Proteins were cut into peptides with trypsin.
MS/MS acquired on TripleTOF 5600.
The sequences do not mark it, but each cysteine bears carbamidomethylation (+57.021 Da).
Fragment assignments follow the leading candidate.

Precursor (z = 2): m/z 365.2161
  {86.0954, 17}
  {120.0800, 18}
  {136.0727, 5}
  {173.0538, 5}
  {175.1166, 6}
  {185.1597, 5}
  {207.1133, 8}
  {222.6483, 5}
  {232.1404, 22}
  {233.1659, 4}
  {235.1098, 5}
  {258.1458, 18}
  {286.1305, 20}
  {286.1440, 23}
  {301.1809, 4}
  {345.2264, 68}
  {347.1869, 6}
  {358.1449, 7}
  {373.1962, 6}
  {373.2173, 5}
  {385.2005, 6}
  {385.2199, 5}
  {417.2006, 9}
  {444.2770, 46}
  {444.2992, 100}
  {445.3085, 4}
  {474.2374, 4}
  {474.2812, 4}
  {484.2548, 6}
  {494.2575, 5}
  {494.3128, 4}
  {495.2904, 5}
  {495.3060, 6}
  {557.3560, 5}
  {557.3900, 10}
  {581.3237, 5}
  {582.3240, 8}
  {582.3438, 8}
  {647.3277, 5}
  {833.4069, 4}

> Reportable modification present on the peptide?
No, there is none to report.

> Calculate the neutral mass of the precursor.
It comes to 728.418 Da, via (m/z − 1.00728) × 2.

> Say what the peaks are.
175.1166 (y1), 232.1404 (y2), 345.2264 (y3), 444.2992 (y4), 222.6483 (y4++), 173.0538 (b2), 286.1440 (b3), 385.2005 (b4), 258.1458 (a3), 86.0954 (Imm-L/I)

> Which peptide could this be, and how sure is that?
{"DGLVLGR": "85%", "anything else": "15%"}

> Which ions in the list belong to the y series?
y1, y2, y3 and y4.

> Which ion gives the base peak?
At m/z 444.2992 the ion is y4, which denotes the last 4 residues (VLGR), charge 1+.

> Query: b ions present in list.
b2, b3 and b4.

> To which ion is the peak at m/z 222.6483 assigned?
At m/z 222.6483 the ion is y4++, which denotes the last 4 residues (VLGR), charge 2+.